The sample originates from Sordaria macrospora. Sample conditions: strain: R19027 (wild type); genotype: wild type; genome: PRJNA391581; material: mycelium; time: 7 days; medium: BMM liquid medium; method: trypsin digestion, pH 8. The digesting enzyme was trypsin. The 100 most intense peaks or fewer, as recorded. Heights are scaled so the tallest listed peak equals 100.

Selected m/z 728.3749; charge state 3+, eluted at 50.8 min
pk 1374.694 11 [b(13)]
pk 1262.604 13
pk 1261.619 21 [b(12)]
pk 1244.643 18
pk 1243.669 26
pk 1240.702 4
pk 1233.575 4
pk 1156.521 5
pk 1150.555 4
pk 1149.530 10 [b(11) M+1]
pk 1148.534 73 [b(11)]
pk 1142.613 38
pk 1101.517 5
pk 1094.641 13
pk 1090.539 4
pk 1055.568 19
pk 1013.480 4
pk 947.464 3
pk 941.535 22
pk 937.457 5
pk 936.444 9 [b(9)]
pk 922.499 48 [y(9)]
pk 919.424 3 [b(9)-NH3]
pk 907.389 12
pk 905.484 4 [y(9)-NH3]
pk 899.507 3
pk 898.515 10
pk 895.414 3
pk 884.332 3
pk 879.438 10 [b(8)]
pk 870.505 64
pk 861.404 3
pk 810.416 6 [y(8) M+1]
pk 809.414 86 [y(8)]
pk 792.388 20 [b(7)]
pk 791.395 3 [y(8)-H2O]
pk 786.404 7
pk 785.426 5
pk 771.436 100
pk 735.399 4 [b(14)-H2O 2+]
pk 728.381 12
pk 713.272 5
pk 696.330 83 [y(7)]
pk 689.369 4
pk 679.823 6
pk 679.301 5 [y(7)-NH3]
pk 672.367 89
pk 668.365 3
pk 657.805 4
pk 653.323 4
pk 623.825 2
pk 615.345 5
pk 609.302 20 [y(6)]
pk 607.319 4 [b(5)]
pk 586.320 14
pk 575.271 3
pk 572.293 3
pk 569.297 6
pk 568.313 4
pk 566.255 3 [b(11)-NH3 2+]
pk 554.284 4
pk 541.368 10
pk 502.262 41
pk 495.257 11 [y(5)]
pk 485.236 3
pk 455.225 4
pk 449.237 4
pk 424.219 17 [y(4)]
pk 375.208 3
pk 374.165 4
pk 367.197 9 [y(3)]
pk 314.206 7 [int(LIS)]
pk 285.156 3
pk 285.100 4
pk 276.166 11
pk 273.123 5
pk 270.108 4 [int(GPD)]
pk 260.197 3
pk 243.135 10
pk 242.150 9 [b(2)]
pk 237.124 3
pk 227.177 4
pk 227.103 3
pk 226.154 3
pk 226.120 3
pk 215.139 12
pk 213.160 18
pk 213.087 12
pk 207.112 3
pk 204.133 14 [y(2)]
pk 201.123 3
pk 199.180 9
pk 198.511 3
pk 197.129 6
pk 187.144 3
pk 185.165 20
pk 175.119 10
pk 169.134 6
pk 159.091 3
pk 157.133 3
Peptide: LQDLHGQSGPDILISNAGYGK
Certainty: confident
PTMs: none
Chemical formula: C95H151N27O32
Mass error: +0.5 ppm
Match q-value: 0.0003
Cleavage: one end was not made by the enzyme
Stretches of unproven order: L1-Q2, D3-H5, G6-Q7, P10-D11, G20-K21